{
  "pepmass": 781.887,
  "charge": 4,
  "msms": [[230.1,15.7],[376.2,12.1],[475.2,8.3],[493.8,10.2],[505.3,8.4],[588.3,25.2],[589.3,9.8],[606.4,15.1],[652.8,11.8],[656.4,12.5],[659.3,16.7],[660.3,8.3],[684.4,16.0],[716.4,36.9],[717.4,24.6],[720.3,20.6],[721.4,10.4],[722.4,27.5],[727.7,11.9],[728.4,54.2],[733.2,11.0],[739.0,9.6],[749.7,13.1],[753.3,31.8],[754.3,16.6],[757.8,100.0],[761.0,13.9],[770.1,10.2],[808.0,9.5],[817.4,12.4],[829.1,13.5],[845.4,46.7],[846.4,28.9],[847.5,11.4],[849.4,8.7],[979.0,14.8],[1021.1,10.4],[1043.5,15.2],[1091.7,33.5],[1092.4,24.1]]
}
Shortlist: {"(tmt)-TSGLAGEPEGELS(ph)K(tmt)EDHENTEK(tmt)": 0.99}
Modifications: a TMT 6/10/11-plex tag on the N-terminus, phosphorylation on S13, a TMT 6/10/11-plex tag on K14 and a TMT 6/10/11-plex tag on K22; Molecular formula: C120[13C]12H214N30[15N]3O51P; Monoisotopic mass: 3123.5218 Da; Bond coverage: 12 of 21; From protein: Transport and Golgi organization protein 1 homolog (MIA3, Q5JRA6); Protein positions: 864-885; Protein's organism: Homo sapiens; Observed mass: 3123.519 Da; Residues the ladder does not order: T1-G3, E9-D16
Annotated peaks: 376.2 = y_1 | 475.2 = b_3 | 493.8 = y_6^2+ | 505.3 = y_2 | 588.3 = b_4 | 606.4 = y_3 | 659.3 = b_5 | 660.3 = b_5 isotope | 716.4 = b_6 | 720.3 = y_4 | 721.4 = y_4 isotope | 728.4 = y_14^3+ | 757.8 = precursor-H3PO4^4+ | 817.4 = a_7 | 829.1 = y_10-H3PO4^2+ | 845.4 = b_7 | 846.4 = b_7 isotope | 849.4 = y_5 | 1021.1 = b_16-H3PO4^2+ | 1092.4 = y_14^2+

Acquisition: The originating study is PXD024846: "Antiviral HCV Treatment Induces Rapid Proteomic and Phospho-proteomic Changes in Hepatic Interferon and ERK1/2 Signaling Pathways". The biological source of the sample is Homo sapiens. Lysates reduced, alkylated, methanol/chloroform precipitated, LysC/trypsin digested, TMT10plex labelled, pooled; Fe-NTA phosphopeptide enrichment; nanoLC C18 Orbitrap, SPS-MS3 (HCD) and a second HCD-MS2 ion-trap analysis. Sample conditions: material: liver biopsy; clinical group: chronic hepatitis C virus infection; treatment: before and after direct-acting antiviral therapy mixed in TMT plex. Acquired on Orbitrap Fusion. The fragment scans are low resolution (about ±0.5 m/z).